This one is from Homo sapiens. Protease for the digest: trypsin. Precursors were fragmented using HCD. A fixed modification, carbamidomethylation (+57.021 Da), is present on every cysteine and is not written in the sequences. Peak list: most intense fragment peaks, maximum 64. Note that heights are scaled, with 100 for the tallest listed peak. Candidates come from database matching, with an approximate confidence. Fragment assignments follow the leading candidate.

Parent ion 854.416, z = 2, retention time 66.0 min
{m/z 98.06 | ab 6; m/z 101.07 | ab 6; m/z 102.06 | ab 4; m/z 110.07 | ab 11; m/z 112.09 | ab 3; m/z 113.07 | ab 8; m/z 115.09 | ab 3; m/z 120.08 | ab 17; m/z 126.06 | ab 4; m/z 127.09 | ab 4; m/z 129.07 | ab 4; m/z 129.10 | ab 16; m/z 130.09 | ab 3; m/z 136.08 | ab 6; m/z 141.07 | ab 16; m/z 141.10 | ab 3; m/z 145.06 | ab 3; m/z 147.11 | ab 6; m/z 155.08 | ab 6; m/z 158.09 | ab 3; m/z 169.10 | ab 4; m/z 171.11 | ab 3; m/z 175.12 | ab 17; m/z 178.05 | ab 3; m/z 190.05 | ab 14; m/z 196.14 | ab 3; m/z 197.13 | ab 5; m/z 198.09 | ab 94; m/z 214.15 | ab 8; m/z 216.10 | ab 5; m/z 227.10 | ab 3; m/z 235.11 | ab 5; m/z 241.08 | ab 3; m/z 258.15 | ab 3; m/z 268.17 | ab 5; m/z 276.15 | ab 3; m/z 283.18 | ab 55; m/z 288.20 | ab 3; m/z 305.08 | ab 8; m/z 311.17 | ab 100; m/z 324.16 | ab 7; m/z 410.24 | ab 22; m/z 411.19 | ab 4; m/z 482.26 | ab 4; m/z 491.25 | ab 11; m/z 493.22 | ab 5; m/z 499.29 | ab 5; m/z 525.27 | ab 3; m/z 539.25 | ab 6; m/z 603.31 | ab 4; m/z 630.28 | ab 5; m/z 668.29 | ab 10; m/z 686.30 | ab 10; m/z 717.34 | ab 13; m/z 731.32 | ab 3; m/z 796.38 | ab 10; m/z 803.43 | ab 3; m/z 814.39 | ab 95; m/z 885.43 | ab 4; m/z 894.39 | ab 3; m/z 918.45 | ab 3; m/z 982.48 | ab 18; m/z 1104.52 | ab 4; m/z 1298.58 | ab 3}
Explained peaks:
y(1) +K: 147.11
y(2) +E: 276.15
y(4) +SQ: 491.25
y(6) +PE: 717.34
y(7) +P: 814.39
y(8) +A: 885.43
y(9) +P: 982.48
y(12) +DSN: 1298.58
b(1) +(+43.01)-P: 141.07
b(2) +G: 198.09
b(3) +L: 311.17
b(4) +V: 410.24
b(5) +D: 525.27
y(1)-H2O: 129.10
y(1)-NH3: 130.09
y(2)-H2O: 258.15
y(7)-H2O: 796.38
a(1): 113.07
a(3): 283.18
internal-PA-CO: 141.10
internal-PA: 169.10
internal-GL: 171.11
internal-SQ: 216.10
internal-PE: 227.10
internal-PPE: 324.16
internal-PPES: 411.19
internal-PPESQ: 539.25
internal-PPESQE: 668.29
imm. Q: 101.07
imm. E: 102.06
First choice: (+43.01)-PGLVDSNPAPPESQEK
Confidence in the match: 0.99
Calculated monoisotopic mass: 1706.8111 Da
Share of listed intensity explained: 74%
Bonds covered: 12 of 15
Protein match: Cytochrome c oxidase copper chaperone (COX17, Q14061)
Taxon: Homo sapiens